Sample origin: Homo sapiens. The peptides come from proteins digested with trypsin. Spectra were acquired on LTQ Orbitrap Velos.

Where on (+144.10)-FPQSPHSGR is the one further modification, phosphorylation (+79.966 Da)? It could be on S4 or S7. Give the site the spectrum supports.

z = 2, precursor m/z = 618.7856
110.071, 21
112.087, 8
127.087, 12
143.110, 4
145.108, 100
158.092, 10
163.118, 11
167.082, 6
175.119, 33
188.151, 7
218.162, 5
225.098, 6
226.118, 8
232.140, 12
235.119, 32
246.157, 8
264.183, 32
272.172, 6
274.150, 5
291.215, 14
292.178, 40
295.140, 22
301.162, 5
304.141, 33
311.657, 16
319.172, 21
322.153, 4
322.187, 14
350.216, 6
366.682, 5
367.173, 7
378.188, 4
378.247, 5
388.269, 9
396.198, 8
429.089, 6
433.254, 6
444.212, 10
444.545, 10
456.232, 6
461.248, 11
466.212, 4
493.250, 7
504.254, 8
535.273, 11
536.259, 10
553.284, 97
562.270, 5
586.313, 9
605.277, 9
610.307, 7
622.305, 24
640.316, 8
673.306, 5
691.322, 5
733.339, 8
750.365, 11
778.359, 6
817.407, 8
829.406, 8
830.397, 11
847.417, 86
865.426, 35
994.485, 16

Compatible with y3 at 319.172, y4 at 456.232 and y5 at 553.284: S4. Not compatible: S7. The modification sits at S4, so the peptide is (+144.10)-FPQS(+79.97)PHSGR.

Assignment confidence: 99%
Fragment assignments: 175.119 y1 | 232.140 y2 | 319.172 y3 | 456.232 y4 | 553.284 y5 | 292.178 b1 | 158.092 y1-NH3 | 301.162 y3-H2O | 535.273 y5-H2O | 536.259 y5-NH3 | 622.305 y6-H3PO4 | 311.657 y6-H3PO4 2+ | 750.365 y7-H3PO4 | 847.417 y8-H3PO4 | 586.313 b4-H3PO4 | 264.183 a1 | 225.098 int HS | 226.118 int PQ | 235.119 int PH | 304.141 int PHS-H2O | 322.153 int PHS | 110.071 Imm-H | 112.087 Imm-R-NH3 | 145.108 tag ion